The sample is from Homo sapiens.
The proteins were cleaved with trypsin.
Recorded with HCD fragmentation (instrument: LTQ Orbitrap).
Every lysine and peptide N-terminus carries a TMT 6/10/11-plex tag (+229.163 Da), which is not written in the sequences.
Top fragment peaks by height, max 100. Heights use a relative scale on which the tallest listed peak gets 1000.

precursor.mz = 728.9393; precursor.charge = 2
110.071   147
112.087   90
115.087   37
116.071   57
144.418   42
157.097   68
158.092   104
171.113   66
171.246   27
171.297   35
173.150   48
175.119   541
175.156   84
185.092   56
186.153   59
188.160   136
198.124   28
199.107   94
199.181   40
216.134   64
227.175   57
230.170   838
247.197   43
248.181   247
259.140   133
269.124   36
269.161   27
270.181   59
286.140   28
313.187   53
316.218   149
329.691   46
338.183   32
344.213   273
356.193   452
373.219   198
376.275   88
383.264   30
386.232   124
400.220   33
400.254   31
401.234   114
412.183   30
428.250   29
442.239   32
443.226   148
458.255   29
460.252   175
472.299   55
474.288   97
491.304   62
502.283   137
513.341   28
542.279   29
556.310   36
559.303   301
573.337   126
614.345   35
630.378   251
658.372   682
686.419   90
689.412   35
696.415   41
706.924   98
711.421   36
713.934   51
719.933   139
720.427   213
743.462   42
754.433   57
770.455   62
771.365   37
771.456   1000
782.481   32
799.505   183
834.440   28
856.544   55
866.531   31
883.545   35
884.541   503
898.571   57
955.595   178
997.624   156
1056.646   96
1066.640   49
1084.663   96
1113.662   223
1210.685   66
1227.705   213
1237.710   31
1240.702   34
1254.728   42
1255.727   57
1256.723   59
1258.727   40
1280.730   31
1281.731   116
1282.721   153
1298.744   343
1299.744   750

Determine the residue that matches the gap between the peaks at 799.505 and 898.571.
Gap of 99.066 observed, consistent with residue mass 99.068 for valine (V).

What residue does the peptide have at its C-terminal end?
Arginine (R)

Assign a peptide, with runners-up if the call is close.
NGTGVLILSPTR
Assignment confidence: 99%

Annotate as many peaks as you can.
[(175.119, "y1+ +R"), (373.219, "y3+ +PT"), (460.252, "y4+ +S"), (573.337, "y5+ +L"), (686.419, "y6+ +I"), (799.505, "y7+ +L"), (400.254, "y7++"), (898.571, "y8+ +V"), (955.595, "y9+ +G"), (1056.646, "y10+ +T"), (1113.662, "y11+ +G"), (344.213, "b1+ +N"), (401.234, "b2+ +G"), (502.283, "b3+ +T"), (559.303, "b4+ +G"), (658.372, "b5+ +V"), (771.456, "b6+ +L"), (884.541, "b7+ +I"), (997.624, "b8+ +L"), (1084.663, "b9+ +S"), (158.092, "y1-NH3+"), (259.140, "y2-NH3+"), (356.193, "y3-NH3+"), (442.239, "y4-H2O+"), (443.226, "y4-NH3+"), (556.310, "y5-NH3+"), (782.481, "y7-NH3+"), (542.279, "b4-NH3+"), (754.433, "b6-NH3+"), (866.531, "b7-H2O+"), (1066.640, "b9-H2O+"), (316.218, "a1+"), (474.288, "a3+"), (630.378, "a5+"), (743.462, "a6+"), (856.544, "a7+"), (719.933, "parent-H2O++"), (720.427, "parent-NH3++"), (157.097, "internal GV"), (171.113, "internal PT-CO"), (185.092, "internal SP"), (199.107, "internal PT"), (199.181, "internal LI-CO"), (227.175, "internal LI"), (270.181, "internal GVL"), (286.140, "internal SPT"), (383.264, "internal GVLI"), (112.087, "immonium R-NH3"), (230.170, "cleaved tag")]

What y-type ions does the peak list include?
y1, y3, y4, y5, y6, y7, y8, y9, y10 and y11.

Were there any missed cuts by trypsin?
No, none.

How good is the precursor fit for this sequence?
Theory gives m/z 728.9379; the error is then +1.9 ppm.

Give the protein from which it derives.
ATP-dependent RNA helicase DDX18 (DDX18, Q9NVP1), residues 250 to 261.